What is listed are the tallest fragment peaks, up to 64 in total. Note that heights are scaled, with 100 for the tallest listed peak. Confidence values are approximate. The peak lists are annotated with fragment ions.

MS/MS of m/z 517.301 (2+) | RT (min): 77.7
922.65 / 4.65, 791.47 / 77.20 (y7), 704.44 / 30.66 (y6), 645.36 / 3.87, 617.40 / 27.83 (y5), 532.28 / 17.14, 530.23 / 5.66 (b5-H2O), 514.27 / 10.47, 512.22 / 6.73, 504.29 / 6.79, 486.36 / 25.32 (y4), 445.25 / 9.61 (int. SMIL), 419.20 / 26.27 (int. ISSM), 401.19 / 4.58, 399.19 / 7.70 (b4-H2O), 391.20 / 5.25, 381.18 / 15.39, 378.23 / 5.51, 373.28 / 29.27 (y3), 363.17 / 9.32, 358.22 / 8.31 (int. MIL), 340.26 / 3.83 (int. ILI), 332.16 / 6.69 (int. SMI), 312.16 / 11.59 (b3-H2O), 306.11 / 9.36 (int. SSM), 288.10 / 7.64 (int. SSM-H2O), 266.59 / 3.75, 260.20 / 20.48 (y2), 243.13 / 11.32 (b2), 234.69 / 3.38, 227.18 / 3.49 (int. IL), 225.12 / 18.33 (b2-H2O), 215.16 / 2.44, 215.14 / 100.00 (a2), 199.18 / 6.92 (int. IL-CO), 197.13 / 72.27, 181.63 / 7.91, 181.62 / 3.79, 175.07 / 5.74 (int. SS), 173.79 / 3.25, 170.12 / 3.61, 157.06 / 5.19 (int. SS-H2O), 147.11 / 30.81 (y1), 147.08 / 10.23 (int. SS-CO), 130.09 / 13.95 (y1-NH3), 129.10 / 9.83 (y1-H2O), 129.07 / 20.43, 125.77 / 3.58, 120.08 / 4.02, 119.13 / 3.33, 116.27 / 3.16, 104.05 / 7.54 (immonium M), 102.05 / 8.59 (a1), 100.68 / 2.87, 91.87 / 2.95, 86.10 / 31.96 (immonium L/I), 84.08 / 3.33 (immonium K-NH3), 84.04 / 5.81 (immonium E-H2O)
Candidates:
1. EISSMILIK | almost certain, 99%
Modified residues: none; Chemical formula: C46H84N10O14S; Share of listed intensity explained: 72%; Protein: Heat shock 70 kDa protein 3 (HSP70-3, O65719); Position in protein: 122-130; Protein's organism: Arabidopsis thaliana

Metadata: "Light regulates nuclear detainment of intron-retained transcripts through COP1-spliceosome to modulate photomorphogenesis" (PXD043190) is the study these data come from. Sample origin: Arabidopsis thaliana. Immunoprecipitation of tagged DCS proteins, on-bead Lys-C/trypsin digestion, StageTip cleanup; Easy-nLC 1200 with a 35 cm C18 column, 75 min gradient; Orbitrap Eclipse DDA with HCD fragmentation and ion-trap MS2. Experimental condition: genotype: DCS2 overexpression (YFP tag); treatment: immunoprecipitation bait DCS2 (YFP tag). The peptides come from proteins digested with trypsin. How were the ions fragmented? By HCD.